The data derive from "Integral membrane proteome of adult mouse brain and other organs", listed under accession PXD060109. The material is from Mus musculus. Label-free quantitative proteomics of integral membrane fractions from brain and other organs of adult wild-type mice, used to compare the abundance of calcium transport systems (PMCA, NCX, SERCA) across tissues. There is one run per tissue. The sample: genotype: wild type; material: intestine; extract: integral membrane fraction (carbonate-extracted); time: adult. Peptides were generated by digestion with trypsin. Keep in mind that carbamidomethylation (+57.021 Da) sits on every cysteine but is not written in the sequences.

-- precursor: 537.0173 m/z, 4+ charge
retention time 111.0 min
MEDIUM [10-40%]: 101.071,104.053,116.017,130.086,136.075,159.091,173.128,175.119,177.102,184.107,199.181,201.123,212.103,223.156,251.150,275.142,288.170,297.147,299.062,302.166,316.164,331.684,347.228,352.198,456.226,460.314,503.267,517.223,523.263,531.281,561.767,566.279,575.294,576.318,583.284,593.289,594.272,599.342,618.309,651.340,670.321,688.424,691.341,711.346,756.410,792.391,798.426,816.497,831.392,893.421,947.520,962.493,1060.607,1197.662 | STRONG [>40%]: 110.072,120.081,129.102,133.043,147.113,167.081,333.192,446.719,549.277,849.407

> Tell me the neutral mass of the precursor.
2144.040 Da, where the mass equals 4 times (m/z − 1.00728).

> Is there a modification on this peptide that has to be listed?
No modifications to list.

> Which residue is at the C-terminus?
Lysine, written K.

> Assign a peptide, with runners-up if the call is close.
1. QMTLHIADLCLGTDKDWK [very high]

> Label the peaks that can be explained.
a1: 101.071
imm(M): 104.053
imm(H): 110.072
y1-H2O: 129.102
y1-NH3: 130.086
imm(C(cam)): 133.043
y1: 147.113
imm(W): 159.091
int(LH-CO): 223.156
int(LH): 251.150
b5-H2O++: 297.147
y2-NH3: 316.164
y2: 333.192
int(TLH): 352.198
b8-H2O++: 446.719
b4-H2O: 456.226
b9-H2O++: 503.267
y9++: 561.767
y4: 576.318
b10-H2O++: 583.284
b5-H2O: 593.289
b5-NH3: 594.272
y10++: 618.309
y5: 691.341
y12++: 711.346
y6: 792.391
y7-H2O: 831.392
y7: 849.407
b8-NH3: 893.421
y8: 962.493